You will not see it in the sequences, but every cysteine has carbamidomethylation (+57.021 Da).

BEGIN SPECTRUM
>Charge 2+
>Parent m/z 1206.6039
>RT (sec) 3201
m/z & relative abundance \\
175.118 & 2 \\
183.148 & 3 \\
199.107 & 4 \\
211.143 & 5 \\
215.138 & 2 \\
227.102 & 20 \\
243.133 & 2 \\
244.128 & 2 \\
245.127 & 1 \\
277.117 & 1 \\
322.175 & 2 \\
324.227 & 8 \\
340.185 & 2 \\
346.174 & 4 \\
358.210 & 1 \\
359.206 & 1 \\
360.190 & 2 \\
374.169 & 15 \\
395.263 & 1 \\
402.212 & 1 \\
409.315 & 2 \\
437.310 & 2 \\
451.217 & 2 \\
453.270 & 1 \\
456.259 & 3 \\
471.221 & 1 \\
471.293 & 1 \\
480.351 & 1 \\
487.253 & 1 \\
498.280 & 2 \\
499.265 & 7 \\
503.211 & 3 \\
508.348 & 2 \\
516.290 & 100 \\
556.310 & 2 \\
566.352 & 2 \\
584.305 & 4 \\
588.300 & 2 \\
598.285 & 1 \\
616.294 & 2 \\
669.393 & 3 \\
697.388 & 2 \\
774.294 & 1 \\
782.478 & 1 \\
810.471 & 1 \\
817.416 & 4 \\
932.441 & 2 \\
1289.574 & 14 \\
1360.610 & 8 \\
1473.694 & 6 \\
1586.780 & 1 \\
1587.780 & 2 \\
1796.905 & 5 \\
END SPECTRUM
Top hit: ELPEFPLLLAPMEDVSDPPFR
P(correct): 99%
Formula: C112H170N24O33S; Explained intensity: 89%; From protein: tRNA-dihydrouridine synthase (Fjoh_1074, A5FL15); Residues: 10-30; Precursor neutral mass: 2411.193 Da
Assigned peaks:
y4	516.290
internal-PE	227.102
internal-PEF	374.169
y11	1289.574
internal-PLL	324.227
y12	1360.610
y4-NH3	499.265
y13	1473.694
internal-LP	211.143
y16	1796.905
internal-PE-CO	199.107
y7	817.416
internal-PEFPL	584.305
internal-LP-CO	183.148
y1	175.118
internal-PEFPLL	697.388
y4-H2O	498.280
b3-H2O	322.175
internal-PLLL	437.310
internal-PLLLA	508.348
a2	215.138
b4-H2O	451.217
a5	588.300
b3	340.185
b2	243.133
b5	616.294
y14 iso1	1587.780
y8	932.441
y3-NH3	402.212
internal-LPEF	487.253
internal-LLAP	395.263
y14	1586.780
internal-PEFP	471.221
internal-FPL	358.210
b5-H2O	598.285
internal-FP	245.127
internal-EF	277.117
internal-FPLL	471.293

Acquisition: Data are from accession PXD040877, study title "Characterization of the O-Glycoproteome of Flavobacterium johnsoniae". organism=Flavobacterium johnsoniae UW101. The enzyme used for digestion was trypsin. Acquisition instrument: Orbitrap Fusion Lumos.